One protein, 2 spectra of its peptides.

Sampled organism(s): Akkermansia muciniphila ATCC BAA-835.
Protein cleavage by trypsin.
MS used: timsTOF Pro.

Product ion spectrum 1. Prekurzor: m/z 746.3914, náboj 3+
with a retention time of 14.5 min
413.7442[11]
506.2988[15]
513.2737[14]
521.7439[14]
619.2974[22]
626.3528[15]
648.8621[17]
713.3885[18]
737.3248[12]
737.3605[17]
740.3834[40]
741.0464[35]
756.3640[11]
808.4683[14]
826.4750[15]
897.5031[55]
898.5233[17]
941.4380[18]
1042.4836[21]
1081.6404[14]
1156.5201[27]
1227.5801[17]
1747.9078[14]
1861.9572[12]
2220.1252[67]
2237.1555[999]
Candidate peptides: {"ARGEVISIALANTGQHQDTGAK": "high, 99%"}
Marked peaks: b8²⁺ at 413.7442 | b5 at 513.2737 | y10²⁺ at 521.7439 | y6 at 619.2974 | b6 at 626.3528 | b13²⁺ at 648.8621 | b7 at 713.3885 | prec-H2O³⁺ at 740.3834 | y7 at 756.3640 | b8-H2O at 808.4683 | b8 at 826.4750 | b9 at 897.5031 | y9 at 941.4380 | y10 at 1042.4836 | b11 at 1081.6404 | y11 at 1156.5201 | y12 at 1227.5801 | b18 at 1861.9572 | prec at 2237.1555

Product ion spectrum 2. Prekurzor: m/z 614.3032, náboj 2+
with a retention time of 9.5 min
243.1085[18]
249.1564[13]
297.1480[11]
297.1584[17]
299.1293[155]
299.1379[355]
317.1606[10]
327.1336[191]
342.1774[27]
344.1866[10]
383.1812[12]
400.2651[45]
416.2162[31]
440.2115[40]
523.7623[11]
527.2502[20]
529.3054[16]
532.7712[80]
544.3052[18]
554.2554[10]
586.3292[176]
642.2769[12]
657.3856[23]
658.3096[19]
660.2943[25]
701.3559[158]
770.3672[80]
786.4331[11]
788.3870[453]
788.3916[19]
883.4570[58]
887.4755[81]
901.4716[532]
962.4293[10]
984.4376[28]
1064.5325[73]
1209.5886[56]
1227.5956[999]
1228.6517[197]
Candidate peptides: {"YYLSDGERPK": "high, 99%"}
Marked peaks: a2 at 299.1379 | b2 at 327.1336 | y6-H2O²⁺ at 342.1774 | y3 at 400.2651 | b3 at 440.2115 | y9-H2O²⁺ at 523.7623 | b4 at 527.2502 | y4 at 529.3054 | y9²⁺ at 532.7712 | y5 at 586.3292 | b5 at 642.2769 | y6 at 701.3559 | y7 at 788.3916 | y8-H2O at 883.4570 | y8 at 901.4716 | b8 at 984.4376 | y9 at 1064.5325 | prec at 1227.5956

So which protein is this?
FeS assembly protein SufB (Amuc_0488, B2UNV6).

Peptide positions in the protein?
YYLSDGERPK (93-102), ARGEVISIALANTGQHQDTGAK (322-343).

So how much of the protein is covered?
The peptides cover 32 of the 478 residues, i.e. 7%.